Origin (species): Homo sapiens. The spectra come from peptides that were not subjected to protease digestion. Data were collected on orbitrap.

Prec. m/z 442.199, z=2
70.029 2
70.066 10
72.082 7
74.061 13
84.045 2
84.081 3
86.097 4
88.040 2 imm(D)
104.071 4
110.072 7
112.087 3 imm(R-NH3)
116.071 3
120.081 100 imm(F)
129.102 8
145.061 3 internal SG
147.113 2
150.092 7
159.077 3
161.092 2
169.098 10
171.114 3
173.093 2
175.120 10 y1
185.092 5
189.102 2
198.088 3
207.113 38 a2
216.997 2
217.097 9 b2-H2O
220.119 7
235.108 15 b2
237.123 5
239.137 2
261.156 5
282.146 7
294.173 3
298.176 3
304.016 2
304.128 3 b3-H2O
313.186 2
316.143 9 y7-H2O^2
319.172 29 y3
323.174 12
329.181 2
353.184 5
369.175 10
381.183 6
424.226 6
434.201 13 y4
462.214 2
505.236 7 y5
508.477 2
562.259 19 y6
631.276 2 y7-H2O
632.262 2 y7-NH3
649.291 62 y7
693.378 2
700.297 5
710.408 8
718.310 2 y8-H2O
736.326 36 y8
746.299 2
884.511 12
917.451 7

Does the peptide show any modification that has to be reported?
No, there is none to report.

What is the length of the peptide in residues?
A total of 9 residues.

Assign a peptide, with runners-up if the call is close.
{"FSSGADGSR": 0.99}

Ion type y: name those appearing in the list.
y1, y3, y4, y5, y6, y7 and y8.

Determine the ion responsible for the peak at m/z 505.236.
The m/z 505.236 peak is y5, meaning the last 5 residues (ADGSR), charge 1+.

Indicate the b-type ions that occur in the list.
b2.

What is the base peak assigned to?
The signal at m/z 120.081 is annotated imm(F): the immonium ion of phenylalanine.